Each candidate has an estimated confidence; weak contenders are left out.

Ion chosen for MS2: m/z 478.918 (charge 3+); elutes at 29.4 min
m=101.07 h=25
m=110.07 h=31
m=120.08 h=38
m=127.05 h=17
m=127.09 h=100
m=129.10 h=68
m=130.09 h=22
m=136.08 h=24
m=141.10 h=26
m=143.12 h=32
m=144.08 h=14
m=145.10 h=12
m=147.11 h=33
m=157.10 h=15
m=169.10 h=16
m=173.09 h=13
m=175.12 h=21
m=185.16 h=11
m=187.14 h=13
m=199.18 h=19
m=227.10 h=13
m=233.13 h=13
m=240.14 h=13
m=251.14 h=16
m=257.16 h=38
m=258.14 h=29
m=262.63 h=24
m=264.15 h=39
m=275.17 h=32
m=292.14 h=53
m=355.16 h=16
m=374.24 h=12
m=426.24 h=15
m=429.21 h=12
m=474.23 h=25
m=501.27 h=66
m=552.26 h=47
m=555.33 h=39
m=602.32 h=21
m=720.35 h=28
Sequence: [+57.0215]-PHPYPALTPEQK
Confidence: 60%
Also possible: PH[+57.0215]PYPALTPEQK (prob. 15%); none of these (prob. 25%)
Positional isomers that this scan does not fully resolve.
Measured neutral mass: 1433.732 Da
What each peak is under the best match:
| m/z | ion |
|---|---|
| 147.11 | y(1) |
| 275.17 | y(2) |
| 501.27 | y(4) |
| 251.14 | y(4)++ |
| 602.32 | y(5) |
| 292.14 | b(2) |
| 552.26 | b(4) |
| 720.35 | b(6) |
| 129.10 | y(1)-H2O |
| 130.09 | y(1)-NH3 |
| 257.16 | y(2)-H2O |
| 258.14 | y(2)-NH3 |
| 127.09 | a(1) |
| 264.15 | a(2) |
| 141.10 | int(PA-CO) |
| 169.10 | int(PA) |
| 227.10 | int(PE) |
| 355.16 | int(PEQ) |
| 429.21 | int(PYPA) |
| 101.07 | immonium Q |
| 110.07 | immonium H |
| 136.08 | immonium Y |

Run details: Digestion enzyme: trypsin. For these spectra the fragmentation method was HCD.